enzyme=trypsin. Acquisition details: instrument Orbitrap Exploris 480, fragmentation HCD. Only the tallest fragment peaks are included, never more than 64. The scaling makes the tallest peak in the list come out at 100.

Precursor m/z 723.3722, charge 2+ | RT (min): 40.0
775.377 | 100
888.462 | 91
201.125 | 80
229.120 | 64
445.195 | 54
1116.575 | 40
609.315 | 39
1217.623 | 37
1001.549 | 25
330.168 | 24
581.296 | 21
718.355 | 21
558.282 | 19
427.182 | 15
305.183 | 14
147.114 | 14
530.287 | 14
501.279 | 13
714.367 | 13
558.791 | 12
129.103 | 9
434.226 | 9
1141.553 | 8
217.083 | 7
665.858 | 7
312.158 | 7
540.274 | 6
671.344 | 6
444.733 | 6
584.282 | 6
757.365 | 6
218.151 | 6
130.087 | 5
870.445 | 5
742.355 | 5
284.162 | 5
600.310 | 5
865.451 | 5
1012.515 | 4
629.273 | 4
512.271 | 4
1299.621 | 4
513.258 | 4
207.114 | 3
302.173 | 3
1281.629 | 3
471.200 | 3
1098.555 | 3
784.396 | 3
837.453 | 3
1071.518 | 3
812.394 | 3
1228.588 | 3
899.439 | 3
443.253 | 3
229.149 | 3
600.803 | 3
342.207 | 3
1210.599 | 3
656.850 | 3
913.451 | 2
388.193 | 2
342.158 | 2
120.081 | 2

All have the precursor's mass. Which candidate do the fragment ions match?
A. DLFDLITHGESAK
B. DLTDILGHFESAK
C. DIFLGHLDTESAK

B fits best. Matched fragment ions of the b and y series: 12 for A, 26 for B and 12 for C.

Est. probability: 99%
Matched peaks:
120.08 → immonium F
129.10 → y1-H2O+
130.09 → y1-NH3+
147.11 → y1+
201.13 → a2+
217.08 → int(TD)
218.15 → y2+
229.12 → b2+
302.17 → a3+
305.18 → y3+
312.16 → b3-H2O+
330.17 → b3+
342.16 → int(GHF)
342.21 → int(DIL)
388.19 → y7++
427.18 → b4-H2O+
434.23 → y4+
443.25 → int(LTDI)
444.73 → y8++
445.20 → b4+
471.20 → int(GHFE)
501.28 → y9++
530.29 → a5+
540.27 → b5-H2O+
558.28 → b5+
558.79 → y10++
581.30 → y5+
600.31 → y11-H2O++
600.80 → y11-NH3++
609.32 → y11++
656.85 → y12-H2O++
665.86 → y12++
714.37 → parent-H2O++
718.36 → y6+
757.37 → y7-H2O+
775.38 → y7+
837.45 → a8+
865.45 → b8+
870.45 → y8-H2O+
888.46 → y8+
1001.55 → y9+
1012.52 → b9+
1098.56 → y10-H2O+
1116.58 → y10+
1141.55 → b10+
1217.62 → y11+
1228.59 → b11+
1281.63 → b12-H2O+
1299.62 → b12+